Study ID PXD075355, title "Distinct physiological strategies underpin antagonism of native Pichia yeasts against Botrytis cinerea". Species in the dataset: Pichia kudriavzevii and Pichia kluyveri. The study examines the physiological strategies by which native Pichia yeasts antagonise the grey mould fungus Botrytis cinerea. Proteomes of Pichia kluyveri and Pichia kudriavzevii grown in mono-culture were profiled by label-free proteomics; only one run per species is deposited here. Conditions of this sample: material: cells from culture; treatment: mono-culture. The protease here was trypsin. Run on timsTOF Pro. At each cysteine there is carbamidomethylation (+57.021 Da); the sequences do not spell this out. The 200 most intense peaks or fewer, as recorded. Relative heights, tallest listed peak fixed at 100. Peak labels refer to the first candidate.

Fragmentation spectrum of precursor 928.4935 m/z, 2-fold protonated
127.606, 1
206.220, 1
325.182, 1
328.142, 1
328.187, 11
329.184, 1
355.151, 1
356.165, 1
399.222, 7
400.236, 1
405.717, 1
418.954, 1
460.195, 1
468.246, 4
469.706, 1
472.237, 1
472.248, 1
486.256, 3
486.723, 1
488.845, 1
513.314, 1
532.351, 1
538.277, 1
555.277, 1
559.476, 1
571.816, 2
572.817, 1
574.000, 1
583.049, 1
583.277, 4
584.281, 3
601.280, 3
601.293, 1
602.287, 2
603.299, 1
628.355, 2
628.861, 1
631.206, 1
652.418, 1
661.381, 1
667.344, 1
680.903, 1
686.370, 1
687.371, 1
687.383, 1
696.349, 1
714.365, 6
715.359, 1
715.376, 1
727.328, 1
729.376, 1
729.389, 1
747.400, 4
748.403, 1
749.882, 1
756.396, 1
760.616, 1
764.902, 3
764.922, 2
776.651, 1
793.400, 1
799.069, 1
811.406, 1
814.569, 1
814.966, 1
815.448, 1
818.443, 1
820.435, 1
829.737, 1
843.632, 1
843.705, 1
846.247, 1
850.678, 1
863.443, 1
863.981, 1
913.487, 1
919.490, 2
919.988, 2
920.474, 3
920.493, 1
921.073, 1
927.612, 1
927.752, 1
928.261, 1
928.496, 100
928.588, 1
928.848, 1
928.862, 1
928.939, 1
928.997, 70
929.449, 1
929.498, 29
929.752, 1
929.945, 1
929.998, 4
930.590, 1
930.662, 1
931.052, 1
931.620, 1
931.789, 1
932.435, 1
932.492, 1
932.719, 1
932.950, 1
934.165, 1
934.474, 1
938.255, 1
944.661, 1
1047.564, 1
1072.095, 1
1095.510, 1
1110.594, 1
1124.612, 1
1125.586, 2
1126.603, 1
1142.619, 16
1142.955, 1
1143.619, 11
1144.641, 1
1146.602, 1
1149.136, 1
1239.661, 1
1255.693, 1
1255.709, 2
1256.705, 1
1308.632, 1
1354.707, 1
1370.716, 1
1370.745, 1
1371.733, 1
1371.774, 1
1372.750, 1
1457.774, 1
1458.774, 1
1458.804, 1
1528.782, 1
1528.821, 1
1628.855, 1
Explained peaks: 328.19 b3 | 399.22 b4 | 468.25 b5-H2O | 486.26 b5 | 513.31 y4-H2O | 571.82 y10++ | 583.28 b6-H2O | 601.28 b6 | 602.29 b6 M+1 | 628.36 y11++ | 628.86 y11++ M+1 | 686.37 a7 | 687.37 a7 M+1 | 696.35 b7-H2O | 714.37 b7 | 729.39 y13++ | 747.40 y6 | 748.40 y6 M+1 | 756.40 y14-NH3++ | 764.90 y14++ | 793.40 b8-H2O | 811.41 b8 | 818.44 y7 | 863.98 y16++ | 919.49 parent-H2O++ | 919.99 parent-H2O++ M+1 | 920.49 parent-H2O++ M+2 | 928.50 parent++ | 932.49 y8 | 1124.61 y10-H2O | 1125.59 y10-NH3 | 1142.62 y10 | 1143.62 y10 M+1 | 1255.69 y11 | 1256.71 y11 M+1 | 1308.63 b13-NH3 | 1370.72 y12 | 1457.77 y13 | 1458.77 y13 M+1 | 1528.78 y14
Proposed peptide: [Acetyl]-SVVASDIPLNASEDKIR
Chance of being right: 0.99
Other contenders: n/a
Modified residues: acetylation on the N-terminus | Formula: C79H134N22O29 | Calculated monoisotopic mass: 1854.9687 Da | Residues the ladder does not order: S12-R17